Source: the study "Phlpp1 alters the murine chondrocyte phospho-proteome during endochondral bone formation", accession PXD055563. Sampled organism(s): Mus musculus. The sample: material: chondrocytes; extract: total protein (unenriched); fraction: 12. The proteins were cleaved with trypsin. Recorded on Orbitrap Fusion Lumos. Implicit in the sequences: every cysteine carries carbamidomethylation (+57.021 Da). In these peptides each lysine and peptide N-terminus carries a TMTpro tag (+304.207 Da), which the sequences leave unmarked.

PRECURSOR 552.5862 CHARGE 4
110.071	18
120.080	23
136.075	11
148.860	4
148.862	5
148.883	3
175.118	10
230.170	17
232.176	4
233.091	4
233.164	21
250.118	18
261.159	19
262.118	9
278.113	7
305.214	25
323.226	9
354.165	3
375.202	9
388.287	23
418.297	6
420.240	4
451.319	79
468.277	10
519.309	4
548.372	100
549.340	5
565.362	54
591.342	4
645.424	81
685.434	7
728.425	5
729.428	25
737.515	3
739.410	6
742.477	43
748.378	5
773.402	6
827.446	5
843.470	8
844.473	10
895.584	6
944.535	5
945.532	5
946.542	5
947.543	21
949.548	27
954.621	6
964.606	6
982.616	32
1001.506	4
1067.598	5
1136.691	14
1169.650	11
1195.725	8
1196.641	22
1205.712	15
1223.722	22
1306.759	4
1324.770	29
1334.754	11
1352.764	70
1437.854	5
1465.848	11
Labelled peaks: 451.319 y1, 548.372 y2, 645.424 y3, 742.477 y4, 737.515 b1, 895.584 b3, 982.616 b4, 1136.691 b6, 1223.722 b7, 1352.764 b8, 1465.848 b9, 964.606 b4-H2O, 1205.712 b7-H2O, 1334.754 b8-H2O, 954.621 a4, 1195.725 a7, 1324.770 a8, 1437.854 a9, 305.214 tag ion
Plausible peptides:
  KGTSPGSELPPPK, probability 0.99
Formula: C81[13C]21H170N18[15N]6O28 | Mass error: +0.6 ppm | Explained intensity: 54% | Bond coverage: 10 of 12 | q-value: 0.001 | Species: Mus musculus | Observed mass: 2206.316 Da